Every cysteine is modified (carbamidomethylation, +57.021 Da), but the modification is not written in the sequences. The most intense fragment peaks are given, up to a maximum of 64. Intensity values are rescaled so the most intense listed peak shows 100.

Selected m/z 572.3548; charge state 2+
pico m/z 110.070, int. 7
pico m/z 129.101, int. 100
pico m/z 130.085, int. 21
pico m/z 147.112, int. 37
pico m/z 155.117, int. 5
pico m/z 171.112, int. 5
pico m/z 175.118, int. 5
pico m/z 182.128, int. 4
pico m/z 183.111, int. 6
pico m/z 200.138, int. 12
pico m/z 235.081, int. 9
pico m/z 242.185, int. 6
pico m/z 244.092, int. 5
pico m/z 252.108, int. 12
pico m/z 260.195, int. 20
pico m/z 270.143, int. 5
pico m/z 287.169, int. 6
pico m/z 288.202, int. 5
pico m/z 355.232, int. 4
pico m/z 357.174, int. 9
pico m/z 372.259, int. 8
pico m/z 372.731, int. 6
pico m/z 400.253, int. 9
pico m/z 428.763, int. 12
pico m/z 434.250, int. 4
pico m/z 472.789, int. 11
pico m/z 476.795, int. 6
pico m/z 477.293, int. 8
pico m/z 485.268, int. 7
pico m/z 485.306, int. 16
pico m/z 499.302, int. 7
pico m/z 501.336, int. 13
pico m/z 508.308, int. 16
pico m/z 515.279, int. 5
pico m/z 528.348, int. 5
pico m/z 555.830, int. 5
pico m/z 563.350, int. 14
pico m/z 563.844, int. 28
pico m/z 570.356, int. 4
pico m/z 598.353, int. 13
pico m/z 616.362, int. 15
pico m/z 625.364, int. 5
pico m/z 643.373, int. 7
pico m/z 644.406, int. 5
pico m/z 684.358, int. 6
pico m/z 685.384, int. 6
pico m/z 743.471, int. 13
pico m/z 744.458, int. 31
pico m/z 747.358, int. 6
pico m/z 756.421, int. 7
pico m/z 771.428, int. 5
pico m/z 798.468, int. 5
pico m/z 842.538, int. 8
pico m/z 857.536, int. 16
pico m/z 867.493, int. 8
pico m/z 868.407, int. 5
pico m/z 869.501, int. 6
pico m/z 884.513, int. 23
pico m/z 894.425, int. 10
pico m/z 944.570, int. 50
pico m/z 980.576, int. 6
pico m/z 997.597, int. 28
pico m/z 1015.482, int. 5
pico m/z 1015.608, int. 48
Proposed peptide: KASIKDQLLK (99%)
Modifications: none
Theoretical neutral mass: 1142.7023 Da
Mass error: -6.3 ppm
Intensity explained: 77%
Order taken from the database: none
Matched peaks: 129.101 (y_1-H2O) | 130.085 (y_1-NH3) | 147.112 (y_1) | 182.128 (b_2-H2O) | 183.111 (b_2-NH3) | 200.138 (b_2) | 242.185 (y_2-H2O) | 244.092 (internal DQ) | 260.195 (y_2) | 270.143 (b_3-NH3) | 287.169 (b_3) | 355.232 (internal QLL) | 357.174 (internal DQL) | 372.259 (a_4) | 372.731 (y_6^2) | 400.253 (b_4) | 434.250 (b_8-NH3^2) | 472.789 (y_8^2) | 485.268 (internal IKDQ) | 499.302 (b_9^2) | 501.336 (y_4) | 508.308 (y_9^2) | 528.348 (b_5) | 563.350 (p-H2O^2) | 563.844 (p-NH3^2) | 598.353 (y_5-H2O) | 616.362 (y_5) | 625.364 (b_6-H2O) | 643.373 (b_6) | 744.458 (y_6) | 771.428 (b_7) | 857.536 (y_7) | 867.493 (b_8-NH3) | 884.513 (b_8) | 944.570 (y_8) | 980.576 (b_9-NH3) | 997.597 (b_9) | 1015.608 (y_9)

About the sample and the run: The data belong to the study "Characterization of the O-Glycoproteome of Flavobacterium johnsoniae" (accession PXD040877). Biological source: Flavobacterium johnsoniae UW101. Conditions of this sample: strain: UW101; material: soluble fraction; extract: SDS-PAGE gel bands, trypsin digest. Proteins were subjected to digestion with trypsin. Measured on Orbitrap Fusion Lumos.